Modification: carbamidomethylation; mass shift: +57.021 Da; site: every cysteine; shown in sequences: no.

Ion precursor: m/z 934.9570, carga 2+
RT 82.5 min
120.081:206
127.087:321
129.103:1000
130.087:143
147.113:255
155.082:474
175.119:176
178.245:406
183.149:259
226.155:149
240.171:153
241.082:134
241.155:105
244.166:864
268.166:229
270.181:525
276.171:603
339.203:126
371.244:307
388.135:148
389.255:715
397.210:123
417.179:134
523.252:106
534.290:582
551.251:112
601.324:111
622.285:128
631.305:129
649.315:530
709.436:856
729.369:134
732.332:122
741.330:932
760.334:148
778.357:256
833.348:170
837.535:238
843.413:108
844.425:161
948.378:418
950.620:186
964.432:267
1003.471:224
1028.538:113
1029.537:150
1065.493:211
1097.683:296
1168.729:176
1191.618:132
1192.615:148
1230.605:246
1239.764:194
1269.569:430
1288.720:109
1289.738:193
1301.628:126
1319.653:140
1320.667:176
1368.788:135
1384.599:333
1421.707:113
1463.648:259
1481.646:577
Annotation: 120.08 is F immonium; 129.10 is y(1)-H2O; 130.09 is y(1)-NH3; 147.11 is y(1); 276.17 is b(2); 371.24 is b(3)-H2O; 389.26 is b(3); 417.18 is int. TWE; 534.29 is y(6); 631.31 is y(7)-H2O; 649.32 is y(7); 732.33 is y(14)-NH3++; 778.36 is y(8); 964.43 is y(9); 1065.49 is y(10); 1269.57 is y(12); 1463.65 is y(14)-NH3
Call: FKLPNGFTWEDGSGSVK - high, 90%
Calculated mass: 1867.9105 Da; Explained intensity: 35%; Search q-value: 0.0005; Protein: Copper amine oxidase-like protein (Moth_2343, Q2RG10); Residues: 211-227; Measured neutral mass: 1867.899 Da; Order taken from the database: F1-K2, P4-N5, G6-F7, G12-V16

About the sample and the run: Source species: Moorella thermoacetica ATCC 39073. Experimental condition: strain: ATCC 39073. The sample was digested using trypsin. Which instrument and fragmentation? Orbitrap Fusion Lumos and HCD.